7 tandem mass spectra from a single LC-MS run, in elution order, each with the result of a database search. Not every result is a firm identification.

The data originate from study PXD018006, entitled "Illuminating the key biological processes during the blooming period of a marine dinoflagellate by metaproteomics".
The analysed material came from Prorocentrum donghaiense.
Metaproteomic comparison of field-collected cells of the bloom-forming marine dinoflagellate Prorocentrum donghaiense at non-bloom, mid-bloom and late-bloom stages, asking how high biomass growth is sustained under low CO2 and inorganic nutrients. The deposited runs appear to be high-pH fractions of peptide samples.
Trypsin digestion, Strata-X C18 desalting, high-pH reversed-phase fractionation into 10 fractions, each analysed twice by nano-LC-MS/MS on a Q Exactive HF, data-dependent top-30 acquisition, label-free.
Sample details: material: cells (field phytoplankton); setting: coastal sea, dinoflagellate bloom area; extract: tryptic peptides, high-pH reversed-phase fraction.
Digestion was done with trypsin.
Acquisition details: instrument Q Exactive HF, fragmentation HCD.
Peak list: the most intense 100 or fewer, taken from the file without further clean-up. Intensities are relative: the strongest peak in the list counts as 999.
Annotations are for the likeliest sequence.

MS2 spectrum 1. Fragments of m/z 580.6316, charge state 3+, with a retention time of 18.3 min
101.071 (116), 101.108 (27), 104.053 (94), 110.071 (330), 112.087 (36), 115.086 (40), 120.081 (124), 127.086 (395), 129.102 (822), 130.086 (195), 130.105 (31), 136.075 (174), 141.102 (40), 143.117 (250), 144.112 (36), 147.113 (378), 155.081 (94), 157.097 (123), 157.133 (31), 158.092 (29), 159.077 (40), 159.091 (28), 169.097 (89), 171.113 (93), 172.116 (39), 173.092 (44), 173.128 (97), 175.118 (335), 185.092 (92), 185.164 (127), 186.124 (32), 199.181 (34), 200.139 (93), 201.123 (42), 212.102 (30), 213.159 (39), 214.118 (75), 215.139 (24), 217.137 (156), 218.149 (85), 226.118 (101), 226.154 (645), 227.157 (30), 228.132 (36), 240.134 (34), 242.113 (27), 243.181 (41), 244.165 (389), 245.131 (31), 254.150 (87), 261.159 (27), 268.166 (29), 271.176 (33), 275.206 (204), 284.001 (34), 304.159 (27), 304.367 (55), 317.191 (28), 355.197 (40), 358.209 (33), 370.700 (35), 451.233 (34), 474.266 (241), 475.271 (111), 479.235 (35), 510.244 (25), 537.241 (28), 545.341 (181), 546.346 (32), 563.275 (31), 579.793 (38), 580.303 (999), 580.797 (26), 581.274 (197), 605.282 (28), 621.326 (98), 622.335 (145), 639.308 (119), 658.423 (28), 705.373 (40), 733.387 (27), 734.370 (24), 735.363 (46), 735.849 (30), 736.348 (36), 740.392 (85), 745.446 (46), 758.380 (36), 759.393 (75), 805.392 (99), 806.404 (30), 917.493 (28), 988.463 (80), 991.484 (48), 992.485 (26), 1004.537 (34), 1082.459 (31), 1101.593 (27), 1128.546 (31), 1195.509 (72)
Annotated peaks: 101.108 is immonium K, 129.102 is y1-H2O, 130.086 is y1-NH3, 130.105 is y1-H2O iso1, 147.113 is y1, 157.097 is a2, 185.092 is b2, 214.118 is a3, 226.118 is int GPA, 240.134 is int PAA, 242.113 is b3, 271.176 is int AAK, 275.206 is y2, 545.341 is y6, 546.346 is y6 iso1, 621.326 is y14-H2O 2+, 639.308 is b8, 658.423 is y7, 736.348 is b9, 745.446 is y8, 805.392 is b10-H2O, 917.493 is y10, 1004.537 is y11, 1082.459 is b13, 1101.593 is y12
Interpretation: SPGPAASAPSGDSIGAAAKK (0.99)
Share of listed intensity explained: 28%; Source protein: Peridinin-chlorophyll a-binding protein (PCP, A0A2U8YM09)

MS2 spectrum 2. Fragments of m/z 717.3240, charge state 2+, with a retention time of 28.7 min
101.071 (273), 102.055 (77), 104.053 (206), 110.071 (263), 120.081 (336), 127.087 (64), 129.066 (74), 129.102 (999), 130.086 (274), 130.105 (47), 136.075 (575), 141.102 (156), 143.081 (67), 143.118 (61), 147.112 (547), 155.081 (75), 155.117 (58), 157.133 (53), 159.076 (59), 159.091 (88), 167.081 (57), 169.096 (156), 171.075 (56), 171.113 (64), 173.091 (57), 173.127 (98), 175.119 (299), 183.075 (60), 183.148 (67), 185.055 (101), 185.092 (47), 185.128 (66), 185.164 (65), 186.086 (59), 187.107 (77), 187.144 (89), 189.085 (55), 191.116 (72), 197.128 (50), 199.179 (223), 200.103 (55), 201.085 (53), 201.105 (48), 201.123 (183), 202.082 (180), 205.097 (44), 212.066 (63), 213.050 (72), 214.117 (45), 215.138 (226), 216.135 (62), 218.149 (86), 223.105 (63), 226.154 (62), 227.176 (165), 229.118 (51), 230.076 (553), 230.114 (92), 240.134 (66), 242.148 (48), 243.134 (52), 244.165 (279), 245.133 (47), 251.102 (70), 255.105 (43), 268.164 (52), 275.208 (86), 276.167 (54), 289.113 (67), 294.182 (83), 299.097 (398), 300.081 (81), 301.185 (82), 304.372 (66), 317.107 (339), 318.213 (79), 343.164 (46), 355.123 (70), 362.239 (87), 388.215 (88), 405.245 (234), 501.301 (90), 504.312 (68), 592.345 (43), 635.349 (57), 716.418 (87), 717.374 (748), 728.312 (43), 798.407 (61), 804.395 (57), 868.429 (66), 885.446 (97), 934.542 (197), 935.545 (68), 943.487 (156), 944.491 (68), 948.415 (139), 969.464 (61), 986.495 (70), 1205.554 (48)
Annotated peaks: 104.053 is immonium M, 129.102 is y1-H2O, 130.086 is y1-NH3, 130.105 is y1-H2O iso1, 136.075 is immonium Y, 147.112 is y1, 202.082 is a2, 212.066 is b2-H2O, 213.050 is b2-NH3, 230.076 is b2, 289.113 is a3, 299.097 is b3-H2O, 300.081 is b3-NH3, 301.185 is y2-NH3, 317.107 is b3, 318.213 is y2, 388.215 is y3-NH3, 405.245 is y3, 504.312 is y4, 635.349 is y5, 798.407 is y6, 885.446 is y7, 969.464 is y8-NH3, 986.495 is y8
Interpretation: DNSMTSYMVSK(carb)K (0.90)
Share of listed intensity explained: 41%

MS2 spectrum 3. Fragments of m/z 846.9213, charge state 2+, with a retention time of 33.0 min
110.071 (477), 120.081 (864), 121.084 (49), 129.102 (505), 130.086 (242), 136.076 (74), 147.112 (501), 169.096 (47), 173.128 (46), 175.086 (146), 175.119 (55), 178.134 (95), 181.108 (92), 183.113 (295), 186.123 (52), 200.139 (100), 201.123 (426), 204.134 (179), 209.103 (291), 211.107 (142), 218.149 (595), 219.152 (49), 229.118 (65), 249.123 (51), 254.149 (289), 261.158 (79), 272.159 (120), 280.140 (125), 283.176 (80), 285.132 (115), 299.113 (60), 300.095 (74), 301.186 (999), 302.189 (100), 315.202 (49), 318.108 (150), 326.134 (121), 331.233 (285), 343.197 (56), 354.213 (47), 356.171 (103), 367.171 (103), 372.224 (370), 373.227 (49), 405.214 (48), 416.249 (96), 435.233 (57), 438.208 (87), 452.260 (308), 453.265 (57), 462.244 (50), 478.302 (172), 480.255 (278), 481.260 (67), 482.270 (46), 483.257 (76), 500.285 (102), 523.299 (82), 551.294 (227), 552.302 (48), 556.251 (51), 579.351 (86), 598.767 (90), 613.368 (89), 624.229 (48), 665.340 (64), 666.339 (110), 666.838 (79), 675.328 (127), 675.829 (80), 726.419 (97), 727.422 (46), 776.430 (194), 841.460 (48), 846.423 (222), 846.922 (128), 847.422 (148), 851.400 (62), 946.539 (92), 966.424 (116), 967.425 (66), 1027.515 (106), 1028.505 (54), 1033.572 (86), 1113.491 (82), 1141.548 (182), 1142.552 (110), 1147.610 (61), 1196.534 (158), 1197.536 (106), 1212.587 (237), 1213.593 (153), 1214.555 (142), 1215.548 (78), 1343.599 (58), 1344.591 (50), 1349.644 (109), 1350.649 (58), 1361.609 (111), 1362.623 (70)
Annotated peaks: 110.071 is immonium H, 120.081 is immonium F, 121.084 is immonium F iso1, 129.102 is y1-H2O, 130.086 is y1-NH3, 147.112 is y1, 173.128 is a2, 181.108 is int AH-CO, 183.113 is b2-H2O, 200.139 is y2-H2O, 201.123 is b2, 209.103 is int AH, 218.149 is y2, 219.152 is y2 iso1, 249.123 is int FT, 254.149 is b3-H2O, 261.158 is int FL, 272.159 is b3, 280.140 is int AAH, 315.202 is a4, 331.233 is y3, 343.197 is b4, 367.171 is int SAAH, 452.260 is a5, 453.265 is a5 iso1, 462.244 is b5-H2O, 478.302 is y4, 480.255 is b5, 481.260 is b5 iso1, 523.299 is a6, 551.294 is b6, 552.302 is b6 iso1, 579.351 is y5, 598.767 is b12-H2O 2+, 665.340 is b7, 666.339 is b7 iso1, 675.328 is y12 2+, 675.829 is y12 2+ iso1, 726.419 is y6, 727.422 is y6 iso1, 846.423 is p 2+, 846.922 is p 2+ iso1, 847.422 is p 2+ iso2, 851.400 is b9, 966.424 is b10, 967.425 is b10 iso1, 1027.515 is y9, 1113.491 is b11, 1141.548 is y10, 1142.552 is y10 iso1, 1196.534 is b12-H2O, 1197.536 is b12-H2O iso1, 1212.587 is y11, 1213.593 is y11 iso1, 1214.555 is b12, 1215.548 is b12 iso1, 1343.599 is b13-H2O, 1344.591 is b13-H2O iso1, 1349.644 is y12, 1350.649 is y12 iso1, 1361.609 is b13, 1362.623 is b13 iso1
Interpretation: ISAAHANGEDFTFLAK via the M+1 peak (0.99)
Share of listed intensity explained: 70%; Source protein: Phosphoribosyl-AMP cyclohydrolase (PCOR1329_LOCUS24977, A0ABN9RYV1)

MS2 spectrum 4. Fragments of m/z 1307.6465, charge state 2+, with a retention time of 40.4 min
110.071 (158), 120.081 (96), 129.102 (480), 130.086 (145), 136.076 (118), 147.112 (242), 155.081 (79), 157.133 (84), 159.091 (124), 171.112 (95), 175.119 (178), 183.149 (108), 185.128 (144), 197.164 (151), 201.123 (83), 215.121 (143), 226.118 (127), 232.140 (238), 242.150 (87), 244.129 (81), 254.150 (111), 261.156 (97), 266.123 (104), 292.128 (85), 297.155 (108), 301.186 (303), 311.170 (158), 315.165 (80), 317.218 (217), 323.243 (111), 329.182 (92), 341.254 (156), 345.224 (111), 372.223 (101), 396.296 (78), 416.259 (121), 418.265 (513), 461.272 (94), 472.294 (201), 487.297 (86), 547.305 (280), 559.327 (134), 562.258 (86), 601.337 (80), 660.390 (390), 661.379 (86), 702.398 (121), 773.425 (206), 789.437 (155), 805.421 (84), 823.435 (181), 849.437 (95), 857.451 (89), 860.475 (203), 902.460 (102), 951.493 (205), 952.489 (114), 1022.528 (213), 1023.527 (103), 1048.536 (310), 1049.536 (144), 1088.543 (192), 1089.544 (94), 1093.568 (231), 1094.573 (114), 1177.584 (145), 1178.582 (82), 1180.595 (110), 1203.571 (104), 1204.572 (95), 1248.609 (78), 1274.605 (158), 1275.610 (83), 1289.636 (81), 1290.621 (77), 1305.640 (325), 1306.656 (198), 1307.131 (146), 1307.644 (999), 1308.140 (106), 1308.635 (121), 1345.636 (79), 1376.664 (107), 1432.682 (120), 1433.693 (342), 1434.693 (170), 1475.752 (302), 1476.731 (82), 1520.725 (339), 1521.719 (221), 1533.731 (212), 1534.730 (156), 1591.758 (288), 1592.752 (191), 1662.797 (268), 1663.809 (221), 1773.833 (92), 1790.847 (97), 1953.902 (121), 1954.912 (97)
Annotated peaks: 129.102 is y1-H2O, 130.086 is y1-NH3, 136.076 is immonium Y, 147.112 is y1, 171.112 is int GI, 292.128 is int YQ, 317.218 is y3, 323.243 is b3-H2O, 341.254 is b3, 418.265 is y4, 472.294 is b4, 547.305 is y5, 559.327 is b5, 660.390 is y6, 789.437 is y7, 805.421 is b7-H2O, 823.435 is b7, 860.475 is y8, 951.493 is b8, 952.489 is b8 iso1, 1022.528 is b9, 1023.527 is b9 iso1, 1048.536 is y10, 1049.536 is y10 iso1, 1093.568 is b10, 1094.573 is b10 iso1, 1177.584 is y11, 1178.582 is y11 iso1, 1180.595 is b11, 1248.609 is y12, 1305.640 is y13, 1376.664 is y14, 1433.693 is y15, 1434.693 is y15 iso1, 1520.725 is y16, 1521.719 is y16 iso1, 1591.758 is y17, 1592.752 is y17 iso1, 1662.797 is y18, 1663.809 is y18 iso1, 1773.833 is y19-NH3, 1790.847 is y19, 1953.902 is b20, 1954.912 is b20 iso1
Interpretation: KVIMSTYQAASGAGAEGMAELETGIK via the M+1 peak (0.99)
Share of listed intensity explained: 52%

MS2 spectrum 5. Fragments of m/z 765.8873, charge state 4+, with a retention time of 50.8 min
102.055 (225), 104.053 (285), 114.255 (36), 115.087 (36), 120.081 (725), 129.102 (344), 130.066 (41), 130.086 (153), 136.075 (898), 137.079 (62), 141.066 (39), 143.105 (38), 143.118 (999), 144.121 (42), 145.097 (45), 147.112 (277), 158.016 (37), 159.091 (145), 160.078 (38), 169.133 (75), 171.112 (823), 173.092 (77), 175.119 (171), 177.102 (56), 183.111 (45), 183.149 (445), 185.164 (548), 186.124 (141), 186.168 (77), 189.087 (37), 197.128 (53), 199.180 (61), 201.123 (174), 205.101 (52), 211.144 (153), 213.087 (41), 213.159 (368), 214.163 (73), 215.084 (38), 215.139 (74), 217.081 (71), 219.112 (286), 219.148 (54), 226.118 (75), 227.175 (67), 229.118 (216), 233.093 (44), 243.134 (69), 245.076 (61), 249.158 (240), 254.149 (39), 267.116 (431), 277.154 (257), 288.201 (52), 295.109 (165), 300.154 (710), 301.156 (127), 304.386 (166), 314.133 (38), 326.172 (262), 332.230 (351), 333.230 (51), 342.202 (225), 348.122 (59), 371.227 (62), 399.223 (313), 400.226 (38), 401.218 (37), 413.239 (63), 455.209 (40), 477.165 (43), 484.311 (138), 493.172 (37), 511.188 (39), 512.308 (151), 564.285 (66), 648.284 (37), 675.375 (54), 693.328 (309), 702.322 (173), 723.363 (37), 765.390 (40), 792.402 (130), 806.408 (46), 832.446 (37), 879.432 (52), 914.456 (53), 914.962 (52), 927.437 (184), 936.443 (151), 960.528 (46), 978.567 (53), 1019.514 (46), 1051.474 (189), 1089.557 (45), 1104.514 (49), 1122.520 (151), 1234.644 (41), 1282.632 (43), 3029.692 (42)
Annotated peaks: 102.055 is immonium E, 104.053 is immonium M, 120.081 is immonium F, 129.102 is y1-H2O, 130.086 is y1-NH3, 136.075 is immonium Y, 137.079 is immonium Y iso1, 143.118 is a2, 144.121 is a2 iso1, 147.112 is y1, 171.112 is b2, 300.154 is b3, 301.156 is b3 iso1, 314.133 is int TDP, 326.172 is int DPI, 332.230 is y3, 333.230 is y3 iso1, 342.202 is int LEV, 348.122 is int MTD, 371.227 is a4, 399.223 is b4, 400.226 is b4 iso1, 455.209 is int PIDE, 484.311 is a5, 512.308 is b5, 675.375 is b6, 723.363 is y6, 806.408 is b7, 914.456 is y15 2+, 914.962 is y15 2+ iso1
Interpretation: GLEVLYMTDPIDEYTVQQLKEFDGKK via the M+1 peak (0.90)
Share of listed intensity explained: 50%

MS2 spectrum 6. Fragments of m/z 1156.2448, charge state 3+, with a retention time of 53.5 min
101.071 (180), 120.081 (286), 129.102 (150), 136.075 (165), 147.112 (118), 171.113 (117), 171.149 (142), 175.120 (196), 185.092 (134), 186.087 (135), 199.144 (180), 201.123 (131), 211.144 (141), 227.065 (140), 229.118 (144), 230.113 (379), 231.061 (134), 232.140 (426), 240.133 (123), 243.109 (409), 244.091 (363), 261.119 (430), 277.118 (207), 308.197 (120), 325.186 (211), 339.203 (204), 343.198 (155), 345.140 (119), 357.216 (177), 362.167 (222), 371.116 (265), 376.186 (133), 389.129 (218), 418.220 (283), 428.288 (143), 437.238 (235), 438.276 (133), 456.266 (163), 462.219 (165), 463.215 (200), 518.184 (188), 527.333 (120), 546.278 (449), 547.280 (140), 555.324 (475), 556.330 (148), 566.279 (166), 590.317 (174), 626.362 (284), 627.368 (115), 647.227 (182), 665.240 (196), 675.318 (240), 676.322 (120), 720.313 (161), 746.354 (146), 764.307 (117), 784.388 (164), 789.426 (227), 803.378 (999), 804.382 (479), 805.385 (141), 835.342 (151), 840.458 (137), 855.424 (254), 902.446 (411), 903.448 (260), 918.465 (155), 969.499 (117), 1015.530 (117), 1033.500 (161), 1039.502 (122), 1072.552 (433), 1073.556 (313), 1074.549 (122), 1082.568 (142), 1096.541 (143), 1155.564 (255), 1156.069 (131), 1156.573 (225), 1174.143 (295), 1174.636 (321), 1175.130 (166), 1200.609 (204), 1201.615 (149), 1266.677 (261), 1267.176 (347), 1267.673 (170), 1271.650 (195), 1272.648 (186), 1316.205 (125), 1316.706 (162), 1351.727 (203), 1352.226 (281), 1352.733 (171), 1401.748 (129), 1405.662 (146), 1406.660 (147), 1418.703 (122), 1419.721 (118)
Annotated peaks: 101.071 is immonium Q, 120.081 is immonium F, 136.075 is immonium Y, 175.120 is y1, 232.140 is y2, 389.129 is int EDSG, 418.220 is y3, 463.215 is int VAYE, 527.333 is a5, 546.278 is y5, 547.280 is y5 iso1, 555.324 is b5, 556.330 is b5 iso1, 626.362 is b6, 627.368 is b6 iso1, 675.318 is y6, 676.322 is y6 iso1, 746.354 is y7, 789.426 is b7, 803.378 is y8, 804.382 is y8 iso1, 805.385 is y8 iso2, 902.446 is y9, 903.448 is y9 iso1, 918.465 is b8, 1015.530 is y10, 1033.500 is b9, 1072.552 is y11, 1073.556 is y11 iso1, 1200.609 is y12, 1201.615 is y12 iso1, 1271.650 is y13, 1272.648 is y13 iso1, 1405.662 is b13, 1406.660 is b13 iso1, 1418.703 is y14
Interpretation: RDLAVAYEDSGIDLLDNGQFAQGLVGAEGAWGR via the M+3 peak (0.75); else RDLAVAYEDSGIDLLDN(deam)GQFAQGLVGAEGAWGR via the M+2 peak (0.20)

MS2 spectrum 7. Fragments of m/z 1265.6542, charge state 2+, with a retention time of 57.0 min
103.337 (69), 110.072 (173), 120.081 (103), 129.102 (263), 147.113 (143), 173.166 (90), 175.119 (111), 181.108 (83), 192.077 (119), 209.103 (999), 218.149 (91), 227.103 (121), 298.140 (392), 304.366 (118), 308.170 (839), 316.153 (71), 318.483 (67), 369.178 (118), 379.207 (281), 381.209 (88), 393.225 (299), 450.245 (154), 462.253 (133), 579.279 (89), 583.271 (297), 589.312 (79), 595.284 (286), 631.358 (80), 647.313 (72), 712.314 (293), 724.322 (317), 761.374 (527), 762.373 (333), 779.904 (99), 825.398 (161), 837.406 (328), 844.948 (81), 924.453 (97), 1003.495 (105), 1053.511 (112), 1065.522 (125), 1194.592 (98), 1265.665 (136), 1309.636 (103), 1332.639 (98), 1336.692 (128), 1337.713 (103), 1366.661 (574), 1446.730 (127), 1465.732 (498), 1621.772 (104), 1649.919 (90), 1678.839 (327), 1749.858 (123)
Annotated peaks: 110.072 is immonium H, 120.081 is immonium F, 129.102 is y1-H2O, 147.113 is y1, 181.108 is a2, 209.103 is b2, 308.170 is b3, 379.207 is b4, 381.209 is y3, 450.245 is b5, 579.279 is b6, 583.271 is y5, 825.398 is y7, 924.453 is y8, 1053.511 is y9, 1194.592 is b13, 1336.692 is y12, 1649.919 is y15
Interpretation: AHVAAEGTGSSIIGLLEVVE(me)SDFSK (0.45); else AHVAAEGTGSSIIGLLE(me)VVESDFSK (0.05)